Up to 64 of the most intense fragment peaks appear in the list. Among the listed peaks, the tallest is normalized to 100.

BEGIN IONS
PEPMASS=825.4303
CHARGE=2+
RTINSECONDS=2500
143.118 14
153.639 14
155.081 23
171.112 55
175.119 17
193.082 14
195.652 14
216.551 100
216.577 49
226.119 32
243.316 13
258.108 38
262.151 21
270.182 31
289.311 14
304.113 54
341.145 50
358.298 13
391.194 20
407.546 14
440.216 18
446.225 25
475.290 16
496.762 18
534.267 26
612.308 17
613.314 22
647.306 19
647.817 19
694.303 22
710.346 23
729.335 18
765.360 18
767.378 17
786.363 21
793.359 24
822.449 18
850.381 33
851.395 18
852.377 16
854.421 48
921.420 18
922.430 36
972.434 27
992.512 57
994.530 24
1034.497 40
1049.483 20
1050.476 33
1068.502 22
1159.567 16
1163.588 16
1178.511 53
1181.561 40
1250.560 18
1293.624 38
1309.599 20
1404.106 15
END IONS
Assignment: VAVAQFSDDVKVESR
Confidence: 99%
Theoretical neutral mass: 1648.8420 Da; Error: +2.4 ppm; Species: Bos taurus; Residues whose order the peaks leave open: V1-A2, A4-Q5, S7-V12
Fragment assignments: y1+ = 175.119, y2+ = 262.151, y3+ = 391.194, y9+ = 1034.497, y10+ = 1181.561, b2+ = 171.112, b3+ = 270.182, y10-H2O+ = 1163.588, y14-NH3++ = 767.378, a2+ = 143.118
Another precursor seems to contribute: RVYDC[Carbamidomethyl]VGAQEPQDVSYENTLK (3+), giving y4+ = 475.290, b4+ = 534.267, b7+ = 850.381, y7+ = 854.421, b8+ = 921.420, b9+ = 1049.483, y11+ = 1293.624

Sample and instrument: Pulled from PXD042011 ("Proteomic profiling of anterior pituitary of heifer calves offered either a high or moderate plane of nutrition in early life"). Material from Bos taurus was analysed. Sample conditions: material: anterior pituitary; time: 21 weeks of age. Digestion: trypsin. The instrument was Q Exactive HF, and the fragmentation method was HCD.